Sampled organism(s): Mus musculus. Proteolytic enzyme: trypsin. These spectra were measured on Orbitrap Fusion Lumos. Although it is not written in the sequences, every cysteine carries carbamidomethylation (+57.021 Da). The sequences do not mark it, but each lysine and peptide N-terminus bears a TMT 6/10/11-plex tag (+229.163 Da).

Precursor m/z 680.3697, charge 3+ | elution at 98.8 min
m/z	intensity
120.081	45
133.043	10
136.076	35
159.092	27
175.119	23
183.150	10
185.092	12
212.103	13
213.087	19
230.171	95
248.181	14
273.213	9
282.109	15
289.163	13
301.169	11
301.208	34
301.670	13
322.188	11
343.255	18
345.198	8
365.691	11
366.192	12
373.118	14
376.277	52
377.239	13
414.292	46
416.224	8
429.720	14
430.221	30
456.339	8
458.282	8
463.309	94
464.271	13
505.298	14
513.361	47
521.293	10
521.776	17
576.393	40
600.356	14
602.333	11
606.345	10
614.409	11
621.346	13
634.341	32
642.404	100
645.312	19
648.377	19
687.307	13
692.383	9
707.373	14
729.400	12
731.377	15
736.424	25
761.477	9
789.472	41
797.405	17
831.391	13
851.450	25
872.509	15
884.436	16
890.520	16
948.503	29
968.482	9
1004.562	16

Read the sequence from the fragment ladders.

Since the precursor at m/z 680.3697 has charge 3+, its neutral mass is 2038.087 Da.

y series, read from the C-terminus, starting from water plus a proton (19.018):
y1 376.277: +357.259 = K(+229.16)
y2 463.309: +87.032 = S
y3 576.393: +113.084 = L/I
y4 736.424: +160.031 = C(+57.02)
y5 851.450: +115.026 = D
y6 948.503: +97.053 = P
Last y ion to MH+: 1090.59 = a gap, left open

We read the b series from the N-terminus, starting from a proton (1.007):
b1 301.208: +300.201 = A with the terminal +229.16
b2 414.292: +113.084 = L/I
b3 513.361: +99.069 = V
b4 642.404: +129.043 = E
b5 789.472: +147.068 = F
b6 890.520: +101.048 = T
b7 1004.562: +114.042 = N

Given the precursor mass, the b ion at 1004.562 and the y ion at 948.503 break bonds that are 87.04 apart: S

With a calculated mass of 2038.081 Da, ALVEFTNSPDCLSK is the matched peptide. The ladders do not distinguish L from I.

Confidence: firm, 99%
Identified fragments: 642.404 [b4+], 230.171 [tag ion], 463.309 [y2+], 376.277 [y1+], 513.361 [b3+], 414.292 [b2+], 120.081 [Imm-F], 789.472 [b5+], 576.393 [y3+], 301.208 [b1+], 948.503 [y6+], 851.450 [y5+], 736.424 [y4+], 213.087 [int PD], 890.520 [b6+], 1004.562 [b7+], 872.509 [b6-H2O+], 373.118 [int PDC], 185.092 [int SP], 614.409 [a4+], 133.043 [Imm-C(cam)], 761.477 [a5+], 273.213 [a1+]